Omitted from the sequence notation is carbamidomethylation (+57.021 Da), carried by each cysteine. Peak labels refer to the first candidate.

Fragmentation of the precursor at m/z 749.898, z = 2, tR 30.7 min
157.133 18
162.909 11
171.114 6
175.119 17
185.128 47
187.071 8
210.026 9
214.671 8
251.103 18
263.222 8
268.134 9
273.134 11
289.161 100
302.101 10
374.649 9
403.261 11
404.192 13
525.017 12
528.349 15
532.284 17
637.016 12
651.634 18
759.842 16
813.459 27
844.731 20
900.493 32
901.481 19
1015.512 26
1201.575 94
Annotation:
  175.119 y1
  289.161 y2
  404.192 y3
  532.284 y4
  813.459 y7
  900.493 y8
  1015.512 y9
  1201.575 y11
  185.128 b2
  157.133 a2
  171.114 int(LG)
  187.071 int(GE)
  302.101 int(GED)
Top hit: IALGEDSPAIKDNR [0.99]
Intensity explained: 67% | Backbone bonds with an ion: 9 of 13 | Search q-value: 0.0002 | Neutral mass: 1497.781 Da | Order not shown by the fragments: I1-A2, G4-E5, P8-I10

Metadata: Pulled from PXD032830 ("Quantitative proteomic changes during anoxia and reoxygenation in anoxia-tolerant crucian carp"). The study asks how the proteome of the anoxia-tolerant crucian carp responds to anoxia and reoxygenation. Brain, heart and liver from fish kept in normoxia, five days of anoxia, or five days of anoxia plus one day of reoxygenation (six fish per group) were analysed by label-free proteomics. Protein cleavage by trypsin. Data were collected on Q Exactive.